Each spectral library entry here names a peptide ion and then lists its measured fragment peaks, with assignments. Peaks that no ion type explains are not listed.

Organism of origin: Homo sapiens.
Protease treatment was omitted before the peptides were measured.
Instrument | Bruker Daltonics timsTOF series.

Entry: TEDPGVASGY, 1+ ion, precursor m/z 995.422
254.14 / 3 = internal PGV
325.18 / 5 = internal PGVA
346.12 / 9 = b3
379.16 / 3 = y4-18
412.21 / 4 = internal PGVAS
443.17 / 2 = b4
482.20 / 2 = b5-18
500.20 / 9 = b5
571.26 / 18 = a6
581.24 / 11 = b6-18
599.26 / 73 = b6
632.29 / 11 = y7-18
650.31 / 100 = y7
652.29 / 20 = b7-18
670.30 / 66 = b7
739.32 / 4 = b8-18
747.32 / 4 = y8-18
757.33 / 34 = b8
765.33 / 17 = y8
796.33 / 7 = b9-18
814.34 / 4 = b9
977.41 / 17 = p-18
Confidence: 0.99

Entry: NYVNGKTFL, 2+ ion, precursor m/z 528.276
250.11 / 36 = a2
278.11 / 12 = b2
360.15 / 8 = b3-17
377.18 / 19 = b3
380.21 / 6 = y3
401.21 / 19 = internal NGKT
508.31 / 12 = y4
547.32 / 6 = y5-18
565.33 / 32 = y5
661.36 / 10 = y6-18
662.34 / 18 = y6-17
676.33 / 8 = b6
679.37 / 93 = y6
759.38 / 6 = b7-18
760.40 / 24 = y7-18
761.42 / 19 = y7-17
777.38 / 7 = b7
778.43 / 100 = y7
924.46 / 6 = b8
Confidence: 0.99

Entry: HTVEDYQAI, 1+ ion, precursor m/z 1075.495
408.14 / 3 = internal EDY
439.23 / 3 = a4
467.22 / 13 = b4
564.23 / 28 = b5-18
582.24 / 67 = b5
717.30 / 15 = a6
727.30 / 13 = b6-18
745.31 / 57 = b6
837.39 / 7 = y7
845.37 / 10 = a7
855.35 / 17 = b7-18
873.37 / 78 = b7
916.41 / 13 = a8
926.39 / 21 = b8-18
938.44 / 7 = y8
944.40 / 100 = b8
1057.48 / 43 = p-18
Confidence: 0.99